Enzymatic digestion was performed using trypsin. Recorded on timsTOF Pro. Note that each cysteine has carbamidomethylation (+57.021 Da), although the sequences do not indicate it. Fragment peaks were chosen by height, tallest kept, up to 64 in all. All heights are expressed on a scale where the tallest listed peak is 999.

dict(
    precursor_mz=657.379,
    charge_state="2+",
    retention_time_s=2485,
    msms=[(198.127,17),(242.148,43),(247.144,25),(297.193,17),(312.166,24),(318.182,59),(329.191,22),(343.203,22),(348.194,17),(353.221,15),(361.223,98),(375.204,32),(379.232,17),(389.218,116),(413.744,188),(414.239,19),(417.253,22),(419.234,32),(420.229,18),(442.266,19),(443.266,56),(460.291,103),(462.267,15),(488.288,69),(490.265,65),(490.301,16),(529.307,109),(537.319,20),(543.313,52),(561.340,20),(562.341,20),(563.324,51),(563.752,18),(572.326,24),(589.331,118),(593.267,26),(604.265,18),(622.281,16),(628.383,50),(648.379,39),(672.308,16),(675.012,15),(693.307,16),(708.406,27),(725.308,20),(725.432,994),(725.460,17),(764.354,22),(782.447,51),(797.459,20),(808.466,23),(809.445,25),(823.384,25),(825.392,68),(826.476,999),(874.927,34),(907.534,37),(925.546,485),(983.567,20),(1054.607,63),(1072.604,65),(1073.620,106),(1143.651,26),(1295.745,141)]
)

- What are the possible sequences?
  GLAFVTPVSLGPR
Assignment confidence: 0.99

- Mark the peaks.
  y3 = 329.191, y5 = 529.307, y6 = 628.383, y7 = 725.432, y8 = 826.476, y8²⁺ = 413.744, y9 = 925.546, y10 = 1072.604, y11 = 1143.651, y11²⁺ = 572.326, b3 = 242.148, b4 = 389.218, b5 = 488.288, b6 = 589.331, y3-NH3 = 312.166, y7-NH3 = 708.406, y8-H2O = 808.466, y8-NH3 = 809.445, y9-H2O = 907.534, y10-H2O = 1054.607, y11-H2O²⁺ = 563.324, a4 = 361.223, a5 = 460.291, a6 = 561.340, prec-H2O²⁺ = 648.379, internal FV = 247.144, internal AFV = 318.182, internal FVT = 348.194

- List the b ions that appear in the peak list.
  b3, b4, b5 and b6.

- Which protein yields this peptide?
  Ribosomal RNA small subunit methyltransferase E (CCNA_03528, A0A0H3CF65), residues 203 to 215.

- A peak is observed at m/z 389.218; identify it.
  Peak at m/z 389.218, assigned b4: the first 4 residues (GLAF), charge 1+.

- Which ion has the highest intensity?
  m/z: 826.476 | Ion: y8 | Description: the last 8 residues (TPVSLGPR), charge 1+